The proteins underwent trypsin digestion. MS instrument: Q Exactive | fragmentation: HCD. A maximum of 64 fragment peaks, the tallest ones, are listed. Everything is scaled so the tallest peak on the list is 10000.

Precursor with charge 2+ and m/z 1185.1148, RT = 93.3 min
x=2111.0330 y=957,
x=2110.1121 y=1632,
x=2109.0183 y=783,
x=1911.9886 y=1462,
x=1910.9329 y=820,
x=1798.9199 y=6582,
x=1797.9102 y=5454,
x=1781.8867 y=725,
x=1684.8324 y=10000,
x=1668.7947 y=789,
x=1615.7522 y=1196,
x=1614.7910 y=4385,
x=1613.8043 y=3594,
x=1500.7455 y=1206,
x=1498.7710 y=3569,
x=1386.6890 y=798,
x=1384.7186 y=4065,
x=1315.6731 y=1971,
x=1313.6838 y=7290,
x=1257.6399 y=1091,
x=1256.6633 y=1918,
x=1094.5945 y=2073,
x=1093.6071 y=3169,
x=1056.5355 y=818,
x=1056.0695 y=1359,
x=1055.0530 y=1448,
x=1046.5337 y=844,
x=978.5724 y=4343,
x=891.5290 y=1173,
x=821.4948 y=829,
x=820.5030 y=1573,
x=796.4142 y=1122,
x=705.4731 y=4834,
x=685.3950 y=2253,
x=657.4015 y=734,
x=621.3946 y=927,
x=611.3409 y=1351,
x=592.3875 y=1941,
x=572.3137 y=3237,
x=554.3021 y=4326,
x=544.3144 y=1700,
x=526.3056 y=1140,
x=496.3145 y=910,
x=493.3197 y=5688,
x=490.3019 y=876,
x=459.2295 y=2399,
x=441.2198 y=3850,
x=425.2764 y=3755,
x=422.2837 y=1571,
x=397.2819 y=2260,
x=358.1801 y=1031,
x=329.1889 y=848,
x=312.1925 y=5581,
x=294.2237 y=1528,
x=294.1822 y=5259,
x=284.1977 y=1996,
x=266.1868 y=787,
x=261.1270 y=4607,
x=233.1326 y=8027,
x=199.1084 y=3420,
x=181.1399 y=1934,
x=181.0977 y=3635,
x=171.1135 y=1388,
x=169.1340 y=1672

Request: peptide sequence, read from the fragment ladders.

The precursor m/z of 1185.1148 at charge 2+ translates to a neutral mass of 2368.215 Da.

y series (read from the C-terminus; start 19.018, water plus a proton):
y1 181.1399: +162.1221 = R(+6.02)
y2 294.2237: +113.0838 = L/I
y3 422.2837: +128.0600 = Q
y4 493.3197: +71.0360 = A
y5 592.3875: +99.0678 = V
y6 705.4731: +113.0856 = L/I
y7 820.5030: +115.0299 = D
y8 891.5290: +71.0260 = A
y9 978.5724: +87.0434 = S
y10 1093.6071: +115.0347 = D
y11 1256.6633: +163.0562 = Y
y12 1313.6838: +57.0205 = G
y13 1384.7186: +71.0348 = A
y14 1498.7710: +114.0524 = N
y15 1613.8043: +115.0333 = D
y16 1684.8324: +71.0281 = A
y17 1797.9102: +113.0778 = L/I
Gap from the last y ion to MH+: 571.31 = unidentified residues

The b ladder begins at 1.007 (a proton) and is read from the N-terminus:
b2 261.1270: +260.1197 = a gap, perhaps L/I + M(+15.99), or P + Y
b3 358.1801: +97.0531 = P
b4 459.2295: +101.0494 = T
b5 572.3137: +113.0842 = L/I
b6 685.3950: +113.0813 = L/I
b? 1056.5355: +371.1405 = unidentified residues

The steps fix {260.1197}PTLLADNAGYDSADLVAQLR[Label:13C(6)], where a mass stands for residues that they leave open. I and L are not distinguished.

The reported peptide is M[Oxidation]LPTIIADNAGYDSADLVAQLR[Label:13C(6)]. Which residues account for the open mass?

260.1197 = M[Oxidation]L (calculated 260.119)
Calculated mass 2368.204 Da; observed 2368.215 Da.

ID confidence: 99%
Interpreted peaks:
181.1399: y1
294.2237: y2
422.2837: y3
493.3197: y4
592.3875: y5
705.4731: y6
820.5030: y7
891.5290: y8
978.5724: y9
1093.6071: y10
1256.6633: y11
1313.6838: y12
1384.7186: y13
1498.7710: y14
1613.8043: y15
1684.8324: y16
1797.9102: y17
1055.0530: y20^2+
261.1270: b2
358.1801: b3
459.2295: b4
572.3137: b5
685.3950: b6
1056.5355: b10
1046.5337: y20-NH3^2+
294.1822: b3-CH4SO
441.2198: b4-H2O
554.3021: b5-H2O
621.3946: b6-CH4SO
233.1326: a2
544.3144: a5
657.4015: a6
171.1135: int. VA
181.0977: int. PT-H2O
199.1084: int. PT
284.1977: int. LVA
312.1925: int. LPT
425.2764: int. LPTI
496.3145: int. PTIIA
611.3409: int. PTIIAD
1798.9199: y17 13C